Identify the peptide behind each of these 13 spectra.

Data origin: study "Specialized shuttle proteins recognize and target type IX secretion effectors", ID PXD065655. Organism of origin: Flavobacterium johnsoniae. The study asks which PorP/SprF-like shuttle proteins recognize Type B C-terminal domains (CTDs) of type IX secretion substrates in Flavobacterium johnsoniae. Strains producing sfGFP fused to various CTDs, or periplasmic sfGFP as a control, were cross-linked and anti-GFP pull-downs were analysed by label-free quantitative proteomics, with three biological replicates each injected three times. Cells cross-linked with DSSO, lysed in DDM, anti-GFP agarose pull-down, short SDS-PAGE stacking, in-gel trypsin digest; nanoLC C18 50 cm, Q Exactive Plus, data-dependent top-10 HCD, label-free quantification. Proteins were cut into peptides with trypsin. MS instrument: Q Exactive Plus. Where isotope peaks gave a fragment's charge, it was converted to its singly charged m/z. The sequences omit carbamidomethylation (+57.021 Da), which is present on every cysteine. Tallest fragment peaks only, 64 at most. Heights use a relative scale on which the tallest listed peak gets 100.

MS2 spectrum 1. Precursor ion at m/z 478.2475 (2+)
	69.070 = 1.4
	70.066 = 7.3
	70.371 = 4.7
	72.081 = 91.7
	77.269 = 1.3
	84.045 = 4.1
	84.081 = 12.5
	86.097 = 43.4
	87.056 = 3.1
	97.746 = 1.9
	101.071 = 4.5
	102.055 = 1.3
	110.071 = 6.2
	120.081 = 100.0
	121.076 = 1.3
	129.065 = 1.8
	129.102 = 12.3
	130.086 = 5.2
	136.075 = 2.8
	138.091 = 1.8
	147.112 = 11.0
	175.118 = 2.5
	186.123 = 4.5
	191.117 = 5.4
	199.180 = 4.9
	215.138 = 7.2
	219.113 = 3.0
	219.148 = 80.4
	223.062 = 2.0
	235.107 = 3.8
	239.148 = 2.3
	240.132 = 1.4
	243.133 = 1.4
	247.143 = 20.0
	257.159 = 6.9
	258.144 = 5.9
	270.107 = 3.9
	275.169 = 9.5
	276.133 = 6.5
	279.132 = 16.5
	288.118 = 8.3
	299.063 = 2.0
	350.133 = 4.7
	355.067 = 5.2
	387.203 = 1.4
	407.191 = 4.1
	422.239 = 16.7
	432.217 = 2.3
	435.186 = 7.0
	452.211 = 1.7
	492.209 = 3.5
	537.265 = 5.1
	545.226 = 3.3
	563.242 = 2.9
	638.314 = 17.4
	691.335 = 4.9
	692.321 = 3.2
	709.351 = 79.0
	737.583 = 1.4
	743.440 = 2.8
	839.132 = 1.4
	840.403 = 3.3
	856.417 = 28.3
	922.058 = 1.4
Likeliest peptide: VFATDFQK
Confidence: 99%
Explained intensity: 77%
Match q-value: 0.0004
Peak labels: 72.081 is V immonium; 84.045 is Q-NH3 immonium; 84.081 is K-NH3 immonium; 101.071 is Q immonium; 120.081 is F immonium; 129.102 is y(1)-H2O; 130.086 is y(1)-NH3; 147.112 is y(1); 191.117 is internal FA-CO; 219.113 is internal FA; 219.148 is a(2); 247.143 is b(2); 257.159 is y(2)-H2O; 258.144 is y(2)-NH3; 270.107 is internal ATD-H2O; 275.169 is y(2); 276.133 is internal FQ; 288.118 is internal ATD; 422.239 is y(3); 435.186 is internal FATD; 492.209 is internal TDFQ; 537.265 is y(4); 638.314 is y(5); 691.335 is y(6)-H2O; 692.321 is y(6)-NH3; 709.351 is y(6); 856.417 is y(7)

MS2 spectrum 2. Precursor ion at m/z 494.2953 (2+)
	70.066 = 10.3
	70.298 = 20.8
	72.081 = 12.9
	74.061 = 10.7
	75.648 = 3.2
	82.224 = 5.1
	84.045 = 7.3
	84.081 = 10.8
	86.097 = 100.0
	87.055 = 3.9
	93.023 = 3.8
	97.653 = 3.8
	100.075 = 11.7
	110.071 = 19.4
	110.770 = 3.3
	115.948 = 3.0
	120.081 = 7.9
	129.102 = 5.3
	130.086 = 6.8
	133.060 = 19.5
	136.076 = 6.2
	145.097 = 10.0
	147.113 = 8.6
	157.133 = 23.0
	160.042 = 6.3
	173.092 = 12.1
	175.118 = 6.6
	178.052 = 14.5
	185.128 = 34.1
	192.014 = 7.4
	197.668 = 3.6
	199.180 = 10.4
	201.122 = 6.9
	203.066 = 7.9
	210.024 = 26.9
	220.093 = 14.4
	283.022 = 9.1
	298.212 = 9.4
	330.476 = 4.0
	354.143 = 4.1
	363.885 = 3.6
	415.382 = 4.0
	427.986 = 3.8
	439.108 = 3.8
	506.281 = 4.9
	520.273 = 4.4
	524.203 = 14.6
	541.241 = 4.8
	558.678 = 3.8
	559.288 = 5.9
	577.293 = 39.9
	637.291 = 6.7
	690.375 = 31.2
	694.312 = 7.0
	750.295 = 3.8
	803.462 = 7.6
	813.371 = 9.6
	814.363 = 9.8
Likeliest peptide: ALILGTGGASK
Confidence: 99%
Explained intensity: 45%
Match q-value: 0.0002
Peak labels: 74.061 is T immonium; 84.081 is K-NH3 immonium; 86.097 is L/I immonium; 129.102 is y(1)-H2O; 130.086 is y(1)-NH3; 147.113 is y(1); 157.133 is a(2); 185.128 is b(2); 298.212 is b(3); 520.273 is y(6); 559.288 is y(7)-H2O; 577.293 is y(7); 690.375 is y(8); 803.462 is y(9)

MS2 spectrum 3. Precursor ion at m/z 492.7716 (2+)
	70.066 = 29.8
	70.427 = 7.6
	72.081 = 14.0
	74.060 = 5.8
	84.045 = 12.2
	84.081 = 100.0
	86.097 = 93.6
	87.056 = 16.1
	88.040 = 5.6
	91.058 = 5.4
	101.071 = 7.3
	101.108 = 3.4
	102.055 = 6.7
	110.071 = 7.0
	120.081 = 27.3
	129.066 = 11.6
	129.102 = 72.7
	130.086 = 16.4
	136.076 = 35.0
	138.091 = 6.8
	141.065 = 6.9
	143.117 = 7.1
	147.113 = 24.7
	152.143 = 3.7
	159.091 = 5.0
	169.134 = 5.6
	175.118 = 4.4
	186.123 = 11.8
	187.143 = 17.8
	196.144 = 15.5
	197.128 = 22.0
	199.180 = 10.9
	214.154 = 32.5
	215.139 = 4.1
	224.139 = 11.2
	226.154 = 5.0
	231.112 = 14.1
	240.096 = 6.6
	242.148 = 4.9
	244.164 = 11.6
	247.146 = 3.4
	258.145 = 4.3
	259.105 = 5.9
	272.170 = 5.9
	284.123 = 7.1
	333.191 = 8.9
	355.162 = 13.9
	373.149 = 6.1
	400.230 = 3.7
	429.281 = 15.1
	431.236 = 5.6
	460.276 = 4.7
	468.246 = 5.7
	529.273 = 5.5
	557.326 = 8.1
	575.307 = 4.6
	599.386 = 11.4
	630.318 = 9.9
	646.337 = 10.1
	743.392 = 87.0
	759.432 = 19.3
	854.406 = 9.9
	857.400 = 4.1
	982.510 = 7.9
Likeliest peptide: QLPADAIEK
Confidence: 99%
Explained intensity: 57%
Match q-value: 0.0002
Peak labels: 70.066 is P immonium; 84.045 is E-H2O immonium; 84.081 is K-NH3 immonium; 86.097 is L/I immonium; 88.040 is D immonium; 101.071 is a(1); 101.108 is K immonium; 102.055 is E immonium; 129.102 is y(1)-H2O; 130.086 is y(1)-NH3; 147.113 is y(1); 214.154 is a(2); 224.139 is b(2)-H2O; 242.148 is b(2); 258.145 is y(2)-H2O; 284.123 is internal PAD; 355.162 is internal PADA; 460.276 is y(4); 468.246 is internal PADAI; 575.307 is y(5); 646.337 is y(6); 743.392 is y(7)

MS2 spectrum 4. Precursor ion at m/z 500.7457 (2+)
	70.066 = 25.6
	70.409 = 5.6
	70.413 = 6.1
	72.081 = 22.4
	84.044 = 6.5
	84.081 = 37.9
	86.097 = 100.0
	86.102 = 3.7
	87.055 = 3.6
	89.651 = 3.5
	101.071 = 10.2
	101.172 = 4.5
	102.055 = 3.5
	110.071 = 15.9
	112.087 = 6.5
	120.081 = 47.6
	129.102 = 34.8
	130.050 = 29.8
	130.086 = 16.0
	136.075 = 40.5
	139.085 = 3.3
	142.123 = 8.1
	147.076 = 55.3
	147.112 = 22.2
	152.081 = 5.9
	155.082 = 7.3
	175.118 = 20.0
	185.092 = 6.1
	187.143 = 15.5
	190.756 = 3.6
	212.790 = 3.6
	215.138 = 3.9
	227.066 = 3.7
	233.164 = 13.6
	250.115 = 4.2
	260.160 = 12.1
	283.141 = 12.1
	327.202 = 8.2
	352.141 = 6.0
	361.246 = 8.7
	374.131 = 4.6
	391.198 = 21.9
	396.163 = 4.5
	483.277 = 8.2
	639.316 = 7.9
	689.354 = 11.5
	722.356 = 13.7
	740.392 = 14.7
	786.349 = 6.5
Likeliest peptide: LTM(ox)TFPM(ox)K
Confidence: 99%
Explained intensity: 49%
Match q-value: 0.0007
Peak labels: 70.066 is P immonium; 84.081 is K-NH3 immonium; 86.097 is L/I immonium; 120.081 is F immonium; 129.102 is y(1)-H2O; 130.086 is y(1)-NH3; 147.112 is y(1); 187.143 is a(2); 215.138 is b(2); 327.202 is y(3)-CH4SO; 391.198 is y(3); 639.316 is y(5); 722.356 is y(6)-CH4SO; 786.349 is y(6)

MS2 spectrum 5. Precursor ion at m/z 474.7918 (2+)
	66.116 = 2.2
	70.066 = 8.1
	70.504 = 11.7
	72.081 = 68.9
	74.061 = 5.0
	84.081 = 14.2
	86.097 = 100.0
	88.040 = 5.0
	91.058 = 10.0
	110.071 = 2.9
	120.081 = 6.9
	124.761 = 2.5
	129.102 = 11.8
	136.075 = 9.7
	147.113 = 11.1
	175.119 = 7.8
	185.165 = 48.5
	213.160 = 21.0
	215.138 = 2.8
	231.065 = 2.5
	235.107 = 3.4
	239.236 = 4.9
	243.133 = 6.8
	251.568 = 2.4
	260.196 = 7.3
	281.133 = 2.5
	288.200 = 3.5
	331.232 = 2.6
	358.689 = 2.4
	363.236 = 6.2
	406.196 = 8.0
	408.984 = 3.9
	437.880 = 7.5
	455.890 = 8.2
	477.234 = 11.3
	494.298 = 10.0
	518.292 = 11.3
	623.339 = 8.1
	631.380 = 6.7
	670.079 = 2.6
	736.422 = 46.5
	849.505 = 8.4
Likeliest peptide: VLLEYALK
Confidence: 99%
Explained intensity: 76%
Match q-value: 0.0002
Peak labels: 72.081 is V immonium; 84.081 is K-NH3 immonium; 86.097 is L/I immonium; 129.102 is y(1)-H2O; 136.075 is Y immonium; 147.113 is y(1); 185.165 is a(2); 213.160 is b(2); 215.138 is internal LE-CO; 235.107 is internal YA; 243.133 is internal LE; 260.196 is y(2); 331.232 is y(3); 406.196 is internal LEY; 477.234 is internal LEYA; 494.298 is y(4); 623.339 is y(5); 736.422 is y(6); 849.505 is y(7)

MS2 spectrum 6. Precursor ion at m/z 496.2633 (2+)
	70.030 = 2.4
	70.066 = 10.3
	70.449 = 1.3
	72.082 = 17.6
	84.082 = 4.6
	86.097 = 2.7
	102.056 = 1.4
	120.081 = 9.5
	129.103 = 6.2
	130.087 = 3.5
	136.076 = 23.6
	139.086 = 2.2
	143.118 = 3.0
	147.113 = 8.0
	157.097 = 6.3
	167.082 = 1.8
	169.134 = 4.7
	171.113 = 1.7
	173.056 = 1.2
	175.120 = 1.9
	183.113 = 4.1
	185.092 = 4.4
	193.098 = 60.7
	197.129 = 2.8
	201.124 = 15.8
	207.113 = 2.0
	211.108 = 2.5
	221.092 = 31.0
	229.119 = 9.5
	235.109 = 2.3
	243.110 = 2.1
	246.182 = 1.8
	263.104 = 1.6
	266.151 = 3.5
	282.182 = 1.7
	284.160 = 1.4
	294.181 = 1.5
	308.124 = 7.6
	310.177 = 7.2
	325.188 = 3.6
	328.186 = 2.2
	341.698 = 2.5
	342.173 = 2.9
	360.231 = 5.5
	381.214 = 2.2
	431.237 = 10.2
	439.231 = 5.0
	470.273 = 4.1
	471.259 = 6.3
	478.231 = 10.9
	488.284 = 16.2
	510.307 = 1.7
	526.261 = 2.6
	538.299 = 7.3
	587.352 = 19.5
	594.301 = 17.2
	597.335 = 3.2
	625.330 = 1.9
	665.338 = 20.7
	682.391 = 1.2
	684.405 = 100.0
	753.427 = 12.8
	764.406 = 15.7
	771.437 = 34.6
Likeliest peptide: GYSPVQNVK
Confidence: 99%
Explained intensity: 70%
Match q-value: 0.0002
Peak labels: 70.066 is P immonium; 72.082 is V immonium; 84.082 is K-NH3 immonium; 129.103 is y(1)-H2O; 130.087 is y(1)-NH3; 136.076 is Y immonium; 147.113 is y(1); 157.097 is internal SP-CO; 167.082 is internal SP-H2O; 169.134 is internal PV-CO; 185.092 is internal SP; 193.098 is a(2); 197.129 is internal PV; 221.092 is b(2); 243.110 is internal QN; 246.182 is y(2); 266.151 is internal SPV-H2O; 284.160 is internal SPV; 294.181 is y(5)(2+); 308.124 is b(3); 325.188 is internal PVQ; 439.231 is internal PVQN; 470.273 is y(4)-H2O; 471.259 is y(4)-NH3; 488.284 is y(4); 538.299 is internal PVQNV; 587.352 is y(5); 684.405 is y(6); 753.427 is y(7)-H2O; 771.437 is y(7)

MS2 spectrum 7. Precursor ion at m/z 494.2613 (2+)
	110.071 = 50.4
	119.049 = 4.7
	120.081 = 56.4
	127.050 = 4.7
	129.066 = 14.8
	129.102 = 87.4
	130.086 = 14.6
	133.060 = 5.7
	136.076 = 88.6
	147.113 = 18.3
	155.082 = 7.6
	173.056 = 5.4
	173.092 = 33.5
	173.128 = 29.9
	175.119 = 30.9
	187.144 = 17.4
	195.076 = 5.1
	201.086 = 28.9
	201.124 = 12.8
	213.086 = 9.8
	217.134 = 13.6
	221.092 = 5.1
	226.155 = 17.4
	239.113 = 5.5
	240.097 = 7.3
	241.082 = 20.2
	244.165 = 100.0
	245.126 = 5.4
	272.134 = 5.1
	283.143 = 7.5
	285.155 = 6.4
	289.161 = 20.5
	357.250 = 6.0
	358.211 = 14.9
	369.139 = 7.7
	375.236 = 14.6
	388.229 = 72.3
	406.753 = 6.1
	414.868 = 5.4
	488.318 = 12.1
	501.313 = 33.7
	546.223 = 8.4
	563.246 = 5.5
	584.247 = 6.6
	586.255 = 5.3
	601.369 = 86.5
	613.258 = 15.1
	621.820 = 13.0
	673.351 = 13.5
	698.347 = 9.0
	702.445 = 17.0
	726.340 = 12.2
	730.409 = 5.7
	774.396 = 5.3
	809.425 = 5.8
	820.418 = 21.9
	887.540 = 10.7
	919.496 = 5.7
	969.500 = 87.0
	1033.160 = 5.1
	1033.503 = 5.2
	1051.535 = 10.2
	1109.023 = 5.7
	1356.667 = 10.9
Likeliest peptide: QEEPFLPK
Confidence: 99%
Explained intensity: 37%
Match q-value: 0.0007
Peak labels: 120.081 is F immonium; 129.102 is y(1)-H2O; 130.086 is y(1)-NH3; 147.113 is y(1); 226.155 is y(2)-H2O; 240.097 is b(2)-H2O; 241.082 is b(2)-NH3; 244.165 is y(2); 357.250 is y(3); 358.211 is internal PFL; 369.139 is b(3)-H2O; 601.369 is y(5); 613.258 is b(5)-H2O; 726.340 is b(6)-H2O; 730.409 is y(6)

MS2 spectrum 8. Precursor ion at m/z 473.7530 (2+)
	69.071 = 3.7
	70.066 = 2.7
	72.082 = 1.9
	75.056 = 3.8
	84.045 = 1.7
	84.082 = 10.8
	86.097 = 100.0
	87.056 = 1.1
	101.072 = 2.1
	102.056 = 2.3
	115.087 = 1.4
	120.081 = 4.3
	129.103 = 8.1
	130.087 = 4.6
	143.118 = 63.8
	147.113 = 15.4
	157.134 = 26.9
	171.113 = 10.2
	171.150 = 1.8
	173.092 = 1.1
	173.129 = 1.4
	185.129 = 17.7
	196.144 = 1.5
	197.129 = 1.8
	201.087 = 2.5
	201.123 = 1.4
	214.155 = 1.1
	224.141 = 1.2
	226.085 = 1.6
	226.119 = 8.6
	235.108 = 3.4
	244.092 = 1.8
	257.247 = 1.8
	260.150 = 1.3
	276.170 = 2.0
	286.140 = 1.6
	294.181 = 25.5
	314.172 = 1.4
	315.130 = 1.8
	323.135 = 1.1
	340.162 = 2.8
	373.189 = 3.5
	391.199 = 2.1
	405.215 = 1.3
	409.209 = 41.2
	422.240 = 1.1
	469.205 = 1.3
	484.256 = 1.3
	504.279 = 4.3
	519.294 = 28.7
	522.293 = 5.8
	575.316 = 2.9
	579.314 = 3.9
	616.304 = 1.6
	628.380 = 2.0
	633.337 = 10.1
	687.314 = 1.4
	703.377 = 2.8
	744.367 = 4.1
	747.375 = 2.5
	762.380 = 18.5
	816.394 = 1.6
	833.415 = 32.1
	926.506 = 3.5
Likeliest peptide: IAENPQFK
Confidence: 99%
Explained intensity: 67%
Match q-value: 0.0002
Peak labels: 70.066 is P immonium; 84.045 is E-H2O immonium; 84.082 is K-NH3 immonium; 86.097 is L/I immonium; 87.056 is N immonium; 101.072 is Q immonium; 102.056 is E immonium; 120.081 is F immonium; 129.103 is y(1)-H2O; 130.087 is y(1)-NH3; 147.113 is y(1); 157.134 is a(2); 173.092 is internal AE-CO; 185.129 is b(2); 201.087 is internal AE; 226.085 is internal EN-H2O; 226.119 is internal PQ; 244.092 is internal EN; 260.150 is y(4)(2+); 276.170 is y(2)-H2O; 294.181 is y(2); 314.172 is b(3); 315.130 is internal AEN; 340.162 is internal NPQ; 373.189 is internal PQF; 405.215 is y(3)-NH3; 422.240 is y(3); 469.205 is internal ENPQ; 519.294 is y(4); 616.304 is y(5)-NH3; 633.337 is y(5); 744.367 is y(6)-H2O; 762.380 is y(6); 816.394 is y(7)-NH3; 833.415 is y(7)

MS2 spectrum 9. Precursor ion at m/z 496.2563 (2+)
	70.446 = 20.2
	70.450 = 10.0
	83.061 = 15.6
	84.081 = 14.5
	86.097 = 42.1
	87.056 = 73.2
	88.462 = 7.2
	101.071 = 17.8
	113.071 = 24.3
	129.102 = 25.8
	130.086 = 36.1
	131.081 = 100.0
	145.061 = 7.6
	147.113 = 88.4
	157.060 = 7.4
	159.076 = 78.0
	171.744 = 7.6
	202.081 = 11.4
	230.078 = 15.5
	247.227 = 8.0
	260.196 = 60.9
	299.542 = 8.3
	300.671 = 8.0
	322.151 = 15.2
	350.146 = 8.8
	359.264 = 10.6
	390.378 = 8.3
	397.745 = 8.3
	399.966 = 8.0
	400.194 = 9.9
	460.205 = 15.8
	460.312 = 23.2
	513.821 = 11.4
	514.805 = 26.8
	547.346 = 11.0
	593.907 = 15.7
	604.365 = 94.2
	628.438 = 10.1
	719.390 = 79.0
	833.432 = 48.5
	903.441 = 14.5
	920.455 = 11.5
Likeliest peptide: ASNDGSTVIK
Confidence: 99%
Explained intensity: 75%
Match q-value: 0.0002
Peak labels: 84.081 is K-NH3 immonium; 86.097 is L/I immonium; 87.056 is N immonium; 129.102 is y(1)-H2O; 130.086 is y(1)-NH3; 131.081 is a(2); 145.061 is internal GS; 147.113 is y(1); 159.076 is b(2); 202.081 is internal SN; 230.078 is internal ND; 260.196 is y(2); 359.264 is y(3); 460.312 is y(4); 547.346 is y(5); 604.365 is y(6); 719.390 is y(7); 833.432 is y(8); 903.441 is y(9)-NH3

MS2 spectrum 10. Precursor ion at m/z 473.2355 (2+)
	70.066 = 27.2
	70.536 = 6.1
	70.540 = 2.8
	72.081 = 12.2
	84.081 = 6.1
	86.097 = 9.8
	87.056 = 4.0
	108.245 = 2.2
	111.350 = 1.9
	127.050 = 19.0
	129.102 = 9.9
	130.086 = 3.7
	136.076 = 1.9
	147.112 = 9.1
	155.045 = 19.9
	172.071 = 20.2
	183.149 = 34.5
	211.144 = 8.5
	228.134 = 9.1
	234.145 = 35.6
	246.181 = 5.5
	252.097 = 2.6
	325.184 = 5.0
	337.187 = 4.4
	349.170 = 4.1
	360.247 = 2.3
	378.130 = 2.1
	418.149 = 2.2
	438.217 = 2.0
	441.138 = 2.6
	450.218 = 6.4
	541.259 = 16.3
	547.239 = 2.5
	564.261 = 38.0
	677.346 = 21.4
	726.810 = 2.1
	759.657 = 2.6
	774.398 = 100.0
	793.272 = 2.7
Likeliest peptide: GNPINTDSK
Confidence: 99%
Explained intensity: 84%
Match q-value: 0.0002
Peak labels: 70.066 is P immonium; 84.081 is K-NH3 immonium; 86.097 is L/I immonium; 87.056 is N immonium; 129.102 is y(1)-H2O; 130.086 is y(1)-NH3; 147.112 is y(1); 155.045 is b(2)-NH3; 172.071 is b(2); 183.149 is internal PI-CO; 211.144 is internal PI; 228.134 is internal IN; 234.145 is y(2); 252.097 is b(3)-NH3; 325.184 is internal NPI; 349.170 is y(3); 450.218 is y(4); 541.259 is internal PINTD; 547.239 is y(5)-NH3; 564.261 is y(5); 677.346 is y(6); 774.398 is y(7)

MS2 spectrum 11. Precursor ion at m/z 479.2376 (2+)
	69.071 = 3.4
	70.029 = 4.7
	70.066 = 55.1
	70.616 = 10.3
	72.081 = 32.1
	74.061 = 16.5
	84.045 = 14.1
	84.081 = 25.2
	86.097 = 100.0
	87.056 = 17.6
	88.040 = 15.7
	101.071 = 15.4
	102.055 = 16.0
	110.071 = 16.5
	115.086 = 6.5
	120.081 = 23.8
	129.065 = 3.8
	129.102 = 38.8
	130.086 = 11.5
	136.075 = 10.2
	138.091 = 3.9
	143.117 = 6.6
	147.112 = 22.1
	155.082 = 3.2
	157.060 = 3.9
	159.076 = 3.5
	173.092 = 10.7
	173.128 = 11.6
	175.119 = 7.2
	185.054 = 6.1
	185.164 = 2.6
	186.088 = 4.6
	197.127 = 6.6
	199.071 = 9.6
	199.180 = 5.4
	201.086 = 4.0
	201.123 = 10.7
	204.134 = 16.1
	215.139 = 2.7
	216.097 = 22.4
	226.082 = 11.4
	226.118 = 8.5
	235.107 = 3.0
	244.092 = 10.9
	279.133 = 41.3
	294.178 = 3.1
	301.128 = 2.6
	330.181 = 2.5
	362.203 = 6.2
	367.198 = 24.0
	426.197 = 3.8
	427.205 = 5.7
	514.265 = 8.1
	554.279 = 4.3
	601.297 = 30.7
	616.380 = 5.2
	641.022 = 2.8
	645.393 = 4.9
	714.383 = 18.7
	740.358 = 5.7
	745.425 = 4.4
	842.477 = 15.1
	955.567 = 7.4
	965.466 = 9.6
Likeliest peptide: NELSFYGK
Confidence: 99%
Explained intensity: 51%
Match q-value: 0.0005
Peak labels: 84.045 is E-H2O immonium; 84.081 is K-NH3 immonium; 86.097 is L/I immonium; 87.056 is a(1); 102.055 is E immonium; 120.081 is F immonium; 129.102 is y(1)-H2O; 130.086 is y(1)-NH3; 136.075 is Y immonium; 147.112 is y(1); 204.134 is y(2); 216.097 is a(2); 226.082 is b(2)-H2O; 244.092 is b(2); 367.198 is y(3); 426.197 is b(4)-H2O; 514.265 is y(4); 601.297 is y(5); 714.383 is y(6)

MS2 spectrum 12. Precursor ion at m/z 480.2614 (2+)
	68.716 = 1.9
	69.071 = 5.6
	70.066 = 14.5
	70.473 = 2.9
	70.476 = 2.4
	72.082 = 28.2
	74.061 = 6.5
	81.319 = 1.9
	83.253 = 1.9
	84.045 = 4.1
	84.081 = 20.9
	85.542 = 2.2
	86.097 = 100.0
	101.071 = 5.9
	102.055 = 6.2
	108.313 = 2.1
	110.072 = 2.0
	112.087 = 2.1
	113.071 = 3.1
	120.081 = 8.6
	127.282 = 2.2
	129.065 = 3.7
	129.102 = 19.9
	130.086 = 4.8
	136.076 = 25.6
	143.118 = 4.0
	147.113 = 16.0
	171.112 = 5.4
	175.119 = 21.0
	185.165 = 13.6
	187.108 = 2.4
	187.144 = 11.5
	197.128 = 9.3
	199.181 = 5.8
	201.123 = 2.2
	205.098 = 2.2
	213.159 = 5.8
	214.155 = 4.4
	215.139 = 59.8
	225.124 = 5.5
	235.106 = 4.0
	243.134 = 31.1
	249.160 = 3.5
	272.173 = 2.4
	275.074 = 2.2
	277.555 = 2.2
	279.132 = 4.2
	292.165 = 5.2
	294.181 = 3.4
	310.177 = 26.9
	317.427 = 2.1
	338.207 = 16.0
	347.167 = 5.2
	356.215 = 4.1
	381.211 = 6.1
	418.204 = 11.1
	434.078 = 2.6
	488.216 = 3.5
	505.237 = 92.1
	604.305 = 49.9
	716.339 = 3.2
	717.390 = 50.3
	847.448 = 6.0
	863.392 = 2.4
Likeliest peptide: EILVSAGDR
Confidence: 99%
Explained intensity: 66%
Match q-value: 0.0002
Peak labels: 72.082 is V immonium; 84.045 is E-H2O immonium; 86.097 is L/I immonium; 101.071 is internal AG-CO; 102.055 is a(1); 112.087 is R-NH3 immonium; 129.065 is internal AG; 175.119 is y(1); 185.165 is internal LV-CO; 187.108 is internal VS; 213.159 is internal LV; 215.139 is a(2); 225.124 is b(2)-H2O; 243.134 is b(2); 338.207 is b(3)-H2O; 347.167 is y(3); 356.215 is b(3); 418.204 is y(4); 505.237 is y(5); 604.305 is y(6); 717.390 is y(7)

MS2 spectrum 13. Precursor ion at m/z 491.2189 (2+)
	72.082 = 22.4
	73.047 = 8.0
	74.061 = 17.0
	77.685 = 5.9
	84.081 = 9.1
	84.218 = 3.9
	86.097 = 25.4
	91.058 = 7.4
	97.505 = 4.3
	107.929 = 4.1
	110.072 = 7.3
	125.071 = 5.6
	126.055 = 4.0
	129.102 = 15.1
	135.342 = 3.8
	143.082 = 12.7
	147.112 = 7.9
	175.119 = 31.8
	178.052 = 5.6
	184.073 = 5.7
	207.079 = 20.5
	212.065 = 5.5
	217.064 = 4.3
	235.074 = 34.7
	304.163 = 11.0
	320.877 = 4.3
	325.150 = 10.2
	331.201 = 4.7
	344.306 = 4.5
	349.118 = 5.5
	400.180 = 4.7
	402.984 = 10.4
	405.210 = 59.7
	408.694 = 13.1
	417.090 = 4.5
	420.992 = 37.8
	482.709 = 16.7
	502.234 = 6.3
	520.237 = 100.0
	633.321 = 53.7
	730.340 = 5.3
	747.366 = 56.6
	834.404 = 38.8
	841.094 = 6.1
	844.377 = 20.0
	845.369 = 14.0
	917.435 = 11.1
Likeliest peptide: M(ox)SNIDTER
Confidence: 99%
Explained intensity: 64%
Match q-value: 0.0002
Peak labels: 74.061 is T immonium; 86.097 is L/I immonium; 175.119 is y(1); 207.079 is a(2); 217.064 is b(2)-H2O; 235.074 is b(2); 304.163 is y(2); 349.118 is b(3); 405.210 is y(3); 408.694 is y(7)-H2O(2+); 482.709 is precursor-NH3(2+); 520.237 is y(4); 633.321 is y(5); 730.340 is y(6)-NH3; 747.366 is y(6); 834.404 is y(7)